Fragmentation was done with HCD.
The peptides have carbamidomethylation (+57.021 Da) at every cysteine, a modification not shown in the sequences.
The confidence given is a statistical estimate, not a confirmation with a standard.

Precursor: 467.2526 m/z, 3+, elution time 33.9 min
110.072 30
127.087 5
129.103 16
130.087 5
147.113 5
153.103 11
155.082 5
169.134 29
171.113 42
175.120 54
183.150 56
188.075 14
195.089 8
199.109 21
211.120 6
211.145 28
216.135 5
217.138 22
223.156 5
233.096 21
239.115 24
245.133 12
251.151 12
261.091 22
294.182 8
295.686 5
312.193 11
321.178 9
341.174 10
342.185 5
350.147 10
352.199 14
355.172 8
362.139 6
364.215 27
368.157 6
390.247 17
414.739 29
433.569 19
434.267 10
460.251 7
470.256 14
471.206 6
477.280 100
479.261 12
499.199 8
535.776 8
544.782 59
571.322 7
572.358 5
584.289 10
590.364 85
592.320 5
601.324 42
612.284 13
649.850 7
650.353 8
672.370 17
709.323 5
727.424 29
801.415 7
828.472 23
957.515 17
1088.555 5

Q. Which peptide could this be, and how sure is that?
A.
#1 TPLMETHLSSKR: 99%

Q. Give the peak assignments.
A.
* 110.072 = immonium H
* 171.113 = a2
* 175.120 = y1
* 183.150 = internal PL-CO
* 199.109 = b2
* 211.120 = internal TH-CO
* 211.145 = internal PL
* 216.135 = internal SK
* 217.138 = internal LM-CO
* 223.156 = internal HL-CO
* 233.096 = internal ME-CO
* 239.115 = internal TH
* 245.133 = internal LM
* 251.151 = internal HL
* 261.091 = internal ME
* 294.182 = b3-H2O
* 295.686 = y5++
* 312.193 = b3
* 342.185 = internal PLM
* 350.147 = internal ETH-H2O
* 352.199 = internal THL
* 362.139 = internal MET
* 364.215 = y6++
* 368.157 = internal ETH
* 390.247 = y3
* 414.739 = y7++
* 433.569 = y11+++
* 460.251 = y4-NH3
* 470.256 = y8-H2O++
* 477.280 = y4
* 479.261 = y8++
* 499.199 = internal METH
* 535.776 = y9-H2O++
* 544.782 = y9++
* 572.358 = y5-H2O
* 590.364 = y5
* 592.320 = y10-H2O++
* 601.324 = y10++
* 649.850 = y11++
* 650.353 = y11++ 13C
* 727.424 = y6
* 828.472 = y7
* 957.515 = y8
* 1088.555 = y9